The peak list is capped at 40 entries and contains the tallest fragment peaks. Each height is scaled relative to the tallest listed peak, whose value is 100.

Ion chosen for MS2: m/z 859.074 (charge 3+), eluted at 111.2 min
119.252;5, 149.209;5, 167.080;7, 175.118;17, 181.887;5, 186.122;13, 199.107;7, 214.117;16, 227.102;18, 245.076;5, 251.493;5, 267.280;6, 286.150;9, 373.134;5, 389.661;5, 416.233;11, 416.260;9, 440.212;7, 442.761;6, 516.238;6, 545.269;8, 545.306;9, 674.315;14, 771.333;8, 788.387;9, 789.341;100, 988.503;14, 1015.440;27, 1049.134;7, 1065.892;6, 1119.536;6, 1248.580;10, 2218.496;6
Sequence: (tmt)-GEEEDPEVNVEMSLQDEIQR (confidence 99%)
Mods: a TMT 6/10/11-plex tag on the N-terminus
Formula: C103[13C]4H172N27[15N]O43S
Calculated monoisotopic mass: 2574.1958 Da
Bonds covered: 12 of 19
Protein: WD repeat-containing protein 3 (WDR3, Q9UNX4)
Position in protein: 336-355
Protein's organism: Homo sapiens
Residues the ladder does not order: G1-E2, P6-E7, V8-V10, S13-L14, Q15-D16, I18-Q19
Interpreted peaks: 175.118 (y1), 416.260 (y3), 545.306 (y4), 788.387 (y6), 988.503 (y8), 1119.536 (y9), 1248.580 (y10), 416.233 (b2), 545.269 (b3), 674.315 (b4), 789.341 (b5), 1015.440 (b7), 286.150 (y2-NH3), 771.333 (b5-H2O), 186.122 (int VN-CO), 199.107 (int PE-CO), 214.117 (int VN), 227.102 (int PE), 245.076 (int ED), 373.134 (int QDE), 440.212 (int PEVN)

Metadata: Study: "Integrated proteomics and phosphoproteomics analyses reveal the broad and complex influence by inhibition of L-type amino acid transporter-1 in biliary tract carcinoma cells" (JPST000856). The sample was obtained from Homo sapiens. Experimental condition: strain: KKU-100; material: biliary tract cancer cells; extract: whole proteome. Proteins were proteolysed with trypsin. The mass spectrometer was Q Exactive.